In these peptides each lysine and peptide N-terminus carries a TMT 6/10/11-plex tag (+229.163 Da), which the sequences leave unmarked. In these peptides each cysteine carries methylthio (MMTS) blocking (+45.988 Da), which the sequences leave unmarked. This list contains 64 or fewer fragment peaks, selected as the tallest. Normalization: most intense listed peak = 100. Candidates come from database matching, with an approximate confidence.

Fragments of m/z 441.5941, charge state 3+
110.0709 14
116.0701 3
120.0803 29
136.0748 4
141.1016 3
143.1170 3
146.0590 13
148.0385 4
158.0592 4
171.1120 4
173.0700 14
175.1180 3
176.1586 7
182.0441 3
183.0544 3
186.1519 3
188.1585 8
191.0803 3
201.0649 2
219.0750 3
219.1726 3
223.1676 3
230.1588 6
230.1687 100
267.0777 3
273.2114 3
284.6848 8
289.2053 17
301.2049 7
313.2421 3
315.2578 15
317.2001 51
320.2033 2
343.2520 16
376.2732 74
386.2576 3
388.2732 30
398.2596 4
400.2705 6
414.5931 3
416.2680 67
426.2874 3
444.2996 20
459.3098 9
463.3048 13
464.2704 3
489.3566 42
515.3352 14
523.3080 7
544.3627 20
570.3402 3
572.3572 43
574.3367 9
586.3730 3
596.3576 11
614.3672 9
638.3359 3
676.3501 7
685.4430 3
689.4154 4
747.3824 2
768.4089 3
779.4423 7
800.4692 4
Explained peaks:
m/z 230.1687: whole tag
m/z 376.2732: y1
m/z 572.3572: b4
m/z 544.3627: a4
m/z 444.2996: b2
m/z 343.2520: b1
m/z 315.2578: a1
m/z 515.3352: b3
m/z 459.3098: y2-CH4SO
m/z 574.3367: y3-CH4SO
m/z 523.3080: y2
m/z 800.4692: b6
m/z 426.2874: b2-H2O
m/z 638.3359: y3
m/z 685.4430: b5
Shortlist:
#1 ITAGLDM[+15.9949]K	very strong, 99%
Elemental formula: C52[13C]8H105N11[15N]2O17S | Matched intensity: 43% | Cleavages seen: 7 of 7 | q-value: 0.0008 | Observed mass: 1321.760 Da | Order not fixed by the main ion series: none

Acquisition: Species in the dataset: Mus musculus and Rattus norvegicus. Protease: trypsin. Instrument used: Q Exactive HF.